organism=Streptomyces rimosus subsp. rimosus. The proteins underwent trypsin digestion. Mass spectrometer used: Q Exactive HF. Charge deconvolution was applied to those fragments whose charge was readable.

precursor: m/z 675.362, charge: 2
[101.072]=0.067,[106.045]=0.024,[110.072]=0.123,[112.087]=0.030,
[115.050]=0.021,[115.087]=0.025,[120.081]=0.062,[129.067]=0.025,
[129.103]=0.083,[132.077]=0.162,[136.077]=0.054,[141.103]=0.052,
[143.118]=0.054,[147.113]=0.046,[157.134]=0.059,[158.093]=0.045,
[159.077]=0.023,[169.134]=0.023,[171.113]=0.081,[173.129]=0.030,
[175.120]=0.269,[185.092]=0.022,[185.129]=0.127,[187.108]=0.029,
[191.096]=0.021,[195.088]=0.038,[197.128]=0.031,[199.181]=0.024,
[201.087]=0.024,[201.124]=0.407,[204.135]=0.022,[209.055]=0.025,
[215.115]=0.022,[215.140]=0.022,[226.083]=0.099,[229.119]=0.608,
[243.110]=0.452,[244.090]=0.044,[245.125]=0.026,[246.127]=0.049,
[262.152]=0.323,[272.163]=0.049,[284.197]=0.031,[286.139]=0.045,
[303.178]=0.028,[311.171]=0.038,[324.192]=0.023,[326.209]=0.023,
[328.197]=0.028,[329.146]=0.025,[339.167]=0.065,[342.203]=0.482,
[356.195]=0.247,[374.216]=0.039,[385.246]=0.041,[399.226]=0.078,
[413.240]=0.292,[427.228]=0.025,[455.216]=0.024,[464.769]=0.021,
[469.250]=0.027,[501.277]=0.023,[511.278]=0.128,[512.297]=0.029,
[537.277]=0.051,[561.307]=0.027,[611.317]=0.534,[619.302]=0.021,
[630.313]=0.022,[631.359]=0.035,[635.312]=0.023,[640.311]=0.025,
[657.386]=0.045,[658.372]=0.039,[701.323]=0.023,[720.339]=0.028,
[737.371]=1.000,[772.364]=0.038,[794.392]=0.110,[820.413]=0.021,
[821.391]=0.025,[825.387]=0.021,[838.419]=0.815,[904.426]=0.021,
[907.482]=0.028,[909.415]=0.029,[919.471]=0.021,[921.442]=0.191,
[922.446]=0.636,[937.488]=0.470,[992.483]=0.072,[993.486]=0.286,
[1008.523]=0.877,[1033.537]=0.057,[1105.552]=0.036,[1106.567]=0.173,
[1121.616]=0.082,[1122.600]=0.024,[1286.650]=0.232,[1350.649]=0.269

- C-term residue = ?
  Arginine [R].

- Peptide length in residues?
  12 amino acid residues.

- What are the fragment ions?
  175.120 [y1], 303.178 [y2], 374.216 [y3], 511.278 [y4], 640.311 [y5], 737.371 [y6], 838.419 [y7], 937.488 [y8], 469.250 [y8^2+], 1008.523 [y9], 1121.616 [y10], 561.307 [y10^2+], 229.119 [b2], 342.203 [b3], 413.240 [b4], 158.093 [y1-17], 720.339 [y6-17], 820.413 [y7-18], 821.391 [y7-17], 919.471 [y8-18], 324.192 [b3-18], 201.124 [a2], 385.246 [a4], 143.118 [int. AV-28], 157.134 [int. IA-28], 171.113 [int. AV], 185.129 [int. IA], 272.163 [int. AVT], 284.197 [int. IAV], 101.072 [immonium Q], 110.072 [immonium H], 112.087 [immonium R-17]

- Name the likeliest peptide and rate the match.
  DLIAVTPEHAQR, probability 99%

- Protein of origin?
  Fatty acid oxidation complex subunit alpha (fadJ1, A0ABY3YWH7), residues 73 to 84.

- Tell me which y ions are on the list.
  y1, y2, y3, y4, y5, y6, y7, y8, y9 and y10.

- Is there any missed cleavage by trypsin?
  The peptide contains none.